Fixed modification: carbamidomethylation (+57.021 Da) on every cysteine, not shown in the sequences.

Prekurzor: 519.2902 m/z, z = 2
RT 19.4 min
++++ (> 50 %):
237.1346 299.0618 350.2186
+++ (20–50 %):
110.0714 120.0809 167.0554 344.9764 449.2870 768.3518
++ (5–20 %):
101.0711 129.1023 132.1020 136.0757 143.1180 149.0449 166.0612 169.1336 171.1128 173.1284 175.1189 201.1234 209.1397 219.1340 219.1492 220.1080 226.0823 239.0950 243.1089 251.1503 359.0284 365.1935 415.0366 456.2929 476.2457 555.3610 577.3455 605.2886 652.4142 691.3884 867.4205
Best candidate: VHIVQNQSL
Confidence: 99%
PTMs: none | Error: -0.7 ppm | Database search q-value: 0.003 | Protein match: Uncharacterized protein (D2DSX2) | Residues: 1-9 | Order not shown by the fragments: V1-H2
Interpreted peaks: 350.2186 is b_3, 237.1346 is b_2, 110.0714 is imm(H), 449.2870 is b_4, 219.1340 is y_2, 577.3455 is b_5, 132.1020 is y_1, 201.1234 is y_2-H2O, 101.0711 is imm(Q), 691.3884 is b_6, 209.1397 is a_2

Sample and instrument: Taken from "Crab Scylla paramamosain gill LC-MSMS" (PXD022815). This one is from Scylla paramamosain. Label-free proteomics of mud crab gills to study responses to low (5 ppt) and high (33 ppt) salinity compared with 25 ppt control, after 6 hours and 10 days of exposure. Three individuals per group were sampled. Enzyme: trypsin. Measured on Orbitrap Fusion Lumos (HCD).